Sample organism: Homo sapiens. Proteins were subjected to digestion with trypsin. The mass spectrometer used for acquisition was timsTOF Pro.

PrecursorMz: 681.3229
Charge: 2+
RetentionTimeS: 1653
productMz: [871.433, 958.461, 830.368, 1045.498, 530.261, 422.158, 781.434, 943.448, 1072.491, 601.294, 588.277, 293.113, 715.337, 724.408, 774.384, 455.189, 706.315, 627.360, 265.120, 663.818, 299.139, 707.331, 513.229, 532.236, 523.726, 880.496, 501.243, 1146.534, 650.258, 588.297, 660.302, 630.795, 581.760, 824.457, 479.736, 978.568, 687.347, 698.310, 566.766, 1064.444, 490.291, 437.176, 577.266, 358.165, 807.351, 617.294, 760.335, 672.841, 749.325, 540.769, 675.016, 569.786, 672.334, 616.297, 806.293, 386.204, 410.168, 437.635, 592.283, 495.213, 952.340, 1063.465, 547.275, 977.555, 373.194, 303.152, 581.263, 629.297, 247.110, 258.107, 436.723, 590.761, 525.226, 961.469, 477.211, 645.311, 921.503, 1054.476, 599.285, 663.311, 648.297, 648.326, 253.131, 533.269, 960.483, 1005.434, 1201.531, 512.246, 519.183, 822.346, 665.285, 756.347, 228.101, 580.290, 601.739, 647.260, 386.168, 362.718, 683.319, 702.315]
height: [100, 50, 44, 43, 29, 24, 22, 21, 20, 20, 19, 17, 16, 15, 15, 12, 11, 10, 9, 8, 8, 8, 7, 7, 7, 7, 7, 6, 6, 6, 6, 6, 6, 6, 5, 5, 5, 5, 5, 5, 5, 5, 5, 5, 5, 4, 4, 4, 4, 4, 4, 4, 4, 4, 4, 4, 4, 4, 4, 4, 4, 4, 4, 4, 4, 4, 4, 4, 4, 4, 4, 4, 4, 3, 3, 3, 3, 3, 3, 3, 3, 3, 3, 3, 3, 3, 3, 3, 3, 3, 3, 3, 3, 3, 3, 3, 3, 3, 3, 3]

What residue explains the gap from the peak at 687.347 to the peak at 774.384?
Delta = 87.037; match: serine (S) (residue mass 87.032).

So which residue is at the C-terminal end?
Arginine, written R.

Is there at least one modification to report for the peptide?
No, there is none to report.

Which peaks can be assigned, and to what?
mz,ion
501.243,y3 +YYR
588.277,y4 +S
687.347,y5 +V
774.384,y6 +S
871.433,y7 +P
958.461,y8 +S
479.736,y8++
1045.498,y9 +S
1146.534,y10 +T
617.294,y11++ +S
299.139,b4-H2O
386.168,b5-H2O
756.347,b9-H2O

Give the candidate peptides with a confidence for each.
AGSTSSPSVSYYR
Est. probability: 99%